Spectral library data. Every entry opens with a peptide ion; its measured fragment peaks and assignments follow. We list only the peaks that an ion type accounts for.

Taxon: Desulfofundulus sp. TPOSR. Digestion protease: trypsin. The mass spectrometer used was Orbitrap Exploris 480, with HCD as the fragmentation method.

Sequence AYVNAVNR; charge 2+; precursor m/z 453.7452
136.076  100.0 <imm. Y>
175.120  14.6 <y1>
207.114  67.3 <a2>
214.120  4.5 <internal-VN>
235.109  38.1 <b2>
272.136  3.5 <y2-NH3>
285.157  4.1 <internal-VNA>
289.162  7.6 <y2>
334.177  2.5 <b3>
388.232  9.9 <y3>
459.269  22.1 <y4>
556.284  9.0 <y5-NH3>
573.312  83.3 <y5>
655.357  5.5 <y6-NH3>
672.381  76.0 <y6>
835.442  3.1 <y7>
Confidence in the match: confident, 99%